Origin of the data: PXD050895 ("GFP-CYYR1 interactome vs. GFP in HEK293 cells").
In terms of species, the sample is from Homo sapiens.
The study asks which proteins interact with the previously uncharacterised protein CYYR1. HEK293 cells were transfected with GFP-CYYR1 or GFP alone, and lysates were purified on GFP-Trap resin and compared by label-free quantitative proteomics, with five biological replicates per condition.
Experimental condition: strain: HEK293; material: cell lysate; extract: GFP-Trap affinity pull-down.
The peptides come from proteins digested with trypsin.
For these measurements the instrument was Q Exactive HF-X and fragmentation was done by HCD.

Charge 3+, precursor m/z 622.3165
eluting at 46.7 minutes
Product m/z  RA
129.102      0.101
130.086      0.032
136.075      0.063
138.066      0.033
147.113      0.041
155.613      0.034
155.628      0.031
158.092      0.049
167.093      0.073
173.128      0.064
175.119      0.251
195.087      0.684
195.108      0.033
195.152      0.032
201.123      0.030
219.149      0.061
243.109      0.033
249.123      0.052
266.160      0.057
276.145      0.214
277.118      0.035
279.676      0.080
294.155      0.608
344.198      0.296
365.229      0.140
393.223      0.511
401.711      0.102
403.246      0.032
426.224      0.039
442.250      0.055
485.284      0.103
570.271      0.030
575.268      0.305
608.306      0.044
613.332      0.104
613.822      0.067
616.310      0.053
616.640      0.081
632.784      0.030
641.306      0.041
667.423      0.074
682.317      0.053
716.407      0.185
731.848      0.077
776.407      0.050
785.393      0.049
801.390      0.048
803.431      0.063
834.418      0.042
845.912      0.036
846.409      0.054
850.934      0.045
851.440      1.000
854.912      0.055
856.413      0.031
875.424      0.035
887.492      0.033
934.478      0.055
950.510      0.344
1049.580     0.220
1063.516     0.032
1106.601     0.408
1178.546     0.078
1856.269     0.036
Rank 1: VFRVVDSMEDEVQRR
Assignment confidence: near certain
Modified residues: none
Matched intensity: 28%
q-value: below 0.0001
Taxon: Homo sapiens
Interpreted peaks:
175.12,y1
279.68,y4 2+
344.20,y5 2+
401.71,y6 2+
575.27,y9 2+
632.78,y10 2+
682.32,y11 2+
731.85,y12 2+
403.25,b3
716.41,b6
803.43,b7
934.48,b8
1063.52,b9
1178.55,b10
845.91,b14 2+
158.09,y1-NH3
442.25,y3-NH3
785.39,y6-NH3
801.39,y13-NH3 2+
485.28,b4-NH3
219.15,a2
616.31,precursor-H2O 3+
616.64,precursor-NH3 3+
846.41,b14 2+ iso1
Apparently also in the isolation window: HGVVPLATYMR (2+, m/z 622.33): b2 195.09, b3 294.16, b4 393.22, y4 570.27, y5 641.31, y7 851.44, y8 950.51, y9 1049.58, y10 1106.60